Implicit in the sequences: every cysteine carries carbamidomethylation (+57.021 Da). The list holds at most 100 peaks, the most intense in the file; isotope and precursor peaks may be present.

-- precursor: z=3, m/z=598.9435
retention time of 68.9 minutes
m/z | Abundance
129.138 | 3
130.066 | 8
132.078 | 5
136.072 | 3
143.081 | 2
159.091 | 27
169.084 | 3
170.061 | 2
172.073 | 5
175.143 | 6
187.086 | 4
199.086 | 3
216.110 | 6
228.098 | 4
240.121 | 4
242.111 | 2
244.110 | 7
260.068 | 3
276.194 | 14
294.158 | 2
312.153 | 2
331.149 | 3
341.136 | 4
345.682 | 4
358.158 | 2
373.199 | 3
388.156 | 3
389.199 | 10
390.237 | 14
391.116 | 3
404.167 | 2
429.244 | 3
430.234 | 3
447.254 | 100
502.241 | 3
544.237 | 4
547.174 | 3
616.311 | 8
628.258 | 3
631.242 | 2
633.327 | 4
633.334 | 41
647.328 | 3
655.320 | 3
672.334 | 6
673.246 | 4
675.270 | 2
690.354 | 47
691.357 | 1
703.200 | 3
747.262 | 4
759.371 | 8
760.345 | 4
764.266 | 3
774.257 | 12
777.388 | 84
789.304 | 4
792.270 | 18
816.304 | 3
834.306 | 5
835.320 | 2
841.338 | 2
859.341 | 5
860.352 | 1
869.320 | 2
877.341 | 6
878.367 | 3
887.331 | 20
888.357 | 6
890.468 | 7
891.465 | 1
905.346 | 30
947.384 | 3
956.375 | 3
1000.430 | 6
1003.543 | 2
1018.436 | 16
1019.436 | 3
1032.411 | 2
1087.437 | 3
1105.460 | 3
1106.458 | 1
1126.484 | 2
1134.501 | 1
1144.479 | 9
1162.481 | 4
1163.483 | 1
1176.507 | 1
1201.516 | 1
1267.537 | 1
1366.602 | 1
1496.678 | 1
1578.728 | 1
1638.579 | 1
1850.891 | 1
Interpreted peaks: -
Hits: no reliable match

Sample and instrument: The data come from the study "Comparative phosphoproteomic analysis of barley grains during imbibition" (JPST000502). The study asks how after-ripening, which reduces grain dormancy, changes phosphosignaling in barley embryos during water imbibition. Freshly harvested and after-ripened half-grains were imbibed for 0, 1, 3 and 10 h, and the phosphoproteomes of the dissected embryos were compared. Experimental condition: organism: Hordeum vulgare; strain: Golden Promise; material: embryo; extract: phosphopeptide enrichment (HAMMOC, titania). Digestion: trypsin. Mass spectrometer used: TripleTOF 5600.